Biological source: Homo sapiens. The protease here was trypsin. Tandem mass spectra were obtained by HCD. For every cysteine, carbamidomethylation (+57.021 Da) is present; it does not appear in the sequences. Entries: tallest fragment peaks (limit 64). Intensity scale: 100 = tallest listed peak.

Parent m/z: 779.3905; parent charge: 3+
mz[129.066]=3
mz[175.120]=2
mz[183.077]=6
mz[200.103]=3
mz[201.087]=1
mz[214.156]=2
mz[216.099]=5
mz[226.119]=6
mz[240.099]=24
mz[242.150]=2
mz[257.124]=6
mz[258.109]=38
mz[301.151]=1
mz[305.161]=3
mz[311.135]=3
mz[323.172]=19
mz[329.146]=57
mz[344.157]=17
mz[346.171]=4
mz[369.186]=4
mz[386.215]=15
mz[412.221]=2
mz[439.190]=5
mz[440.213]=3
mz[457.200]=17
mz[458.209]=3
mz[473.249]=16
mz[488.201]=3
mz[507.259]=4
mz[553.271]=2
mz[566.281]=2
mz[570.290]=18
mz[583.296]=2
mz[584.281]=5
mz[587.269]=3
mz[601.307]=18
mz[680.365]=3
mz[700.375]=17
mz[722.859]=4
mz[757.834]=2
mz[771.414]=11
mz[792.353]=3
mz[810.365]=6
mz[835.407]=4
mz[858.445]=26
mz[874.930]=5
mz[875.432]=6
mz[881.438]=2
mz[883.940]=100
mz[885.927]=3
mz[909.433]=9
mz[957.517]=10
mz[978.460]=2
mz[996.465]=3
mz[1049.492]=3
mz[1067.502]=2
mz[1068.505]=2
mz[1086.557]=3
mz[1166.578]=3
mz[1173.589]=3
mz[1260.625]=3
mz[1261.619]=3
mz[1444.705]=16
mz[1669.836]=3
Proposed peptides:
1) (+42.01)-ASGAQLPPQPSSSEVSAVQSPGGR (0.99)
Modified residues: acetylation on the N-terminus
Calculated mass: 2335.1404 Da
Precursor error: +4.0 ppm
Organism: Homo sapiens
Neutral mass: 2335.150 Da
Order not fixed by the main ion series: A1-S2, Q5-L6, P8-Q9, P10-S11, P21-G23
Peak assignments: 883.94 [y18²⁺], 329.15 [b4], 258.11 [b3], 858.45 [y9], 240.10 [b3-H2O], 323.17 [internal-PPQ], 570.29 [b6], 601.31 [y6], 344.16 [internal-SGAQ], 700.38 [y7], 1444.71 [y15], 473.25 [y5], 386.22 [y4], 771.41 [y8], 957.52 [y10], 875.43 [b9-NH3], 257.12 [internal-GAQ], 226.12 [internal-PQ], 183.08 [b2-H2O], 874.93 [y18-H2O²⁺], 584.28 [y6-NH3], 216.10 [internal-QS], 835.41 [y17²⁺], 722.86 [y15²⁺], 507.26 [internal-PPQPS], 369.19 [y4-NH3], 311.14 [b4-H2O], 488.20 [internal-PSSSE], 200.10 [internal-AQ], 1173.59 [y12], 1086.56 [y11], 1261.62 [y13 M+1], 129.07 [internal-GA], 1260.63 [y13], 587.27 [internal-PSSSEV], 242.15 [internal-QL], 583.30 [y6-H2O], 175.12 [y1], 412.22 [internal-VQSP], 214.16 [internal-QL-CO], 201.09 [b2], 301.15 [a4]